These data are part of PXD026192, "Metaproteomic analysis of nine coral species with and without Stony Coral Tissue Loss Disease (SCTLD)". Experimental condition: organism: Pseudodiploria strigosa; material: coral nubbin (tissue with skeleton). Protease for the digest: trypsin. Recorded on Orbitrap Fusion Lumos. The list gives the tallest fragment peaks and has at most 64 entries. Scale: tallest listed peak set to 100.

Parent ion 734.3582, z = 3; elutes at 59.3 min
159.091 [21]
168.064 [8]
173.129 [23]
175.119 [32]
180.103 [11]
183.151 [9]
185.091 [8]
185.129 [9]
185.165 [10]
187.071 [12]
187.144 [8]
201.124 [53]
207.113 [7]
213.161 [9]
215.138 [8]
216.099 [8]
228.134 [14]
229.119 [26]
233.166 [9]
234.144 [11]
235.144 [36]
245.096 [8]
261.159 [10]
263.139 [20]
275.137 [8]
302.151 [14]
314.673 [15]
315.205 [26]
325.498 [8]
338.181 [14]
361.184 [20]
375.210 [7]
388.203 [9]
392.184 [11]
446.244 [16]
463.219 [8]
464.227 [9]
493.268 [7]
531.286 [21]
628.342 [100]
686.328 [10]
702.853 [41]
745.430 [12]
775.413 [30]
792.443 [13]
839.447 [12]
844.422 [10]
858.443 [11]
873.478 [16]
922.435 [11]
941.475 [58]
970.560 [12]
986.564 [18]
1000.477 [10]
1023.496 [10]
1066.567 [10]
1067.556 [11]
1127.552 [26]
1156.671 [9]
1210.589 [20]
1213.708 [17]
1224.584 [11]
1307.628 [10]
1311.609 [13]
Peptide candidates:
#1 DLYANSVLSGGTTMYPGIADR, 90%
PTMs: none
Intensity explained: 31%
Bonds covered: 9 of 20
Precursor neutral mass: 2200.053 Da
Order taken from the database: D1-L2, N5-T12, M14-Y15, G17-I18, A19-D20
Ions assigned: 175.119 [y_1] | 201.124 [a_2] | 216.099 [internal GGT] | 229.119 [b_2] | 314.673 [y_6^2] | 361.184 [y_3] | 392.184 [b_3] | 463.219 [b_4] | 531.286 [y_5] | 628.342 [y_6] | 858.443 [b_8-H2O] | 922.435 [y_8] | 1023.496 [y_9]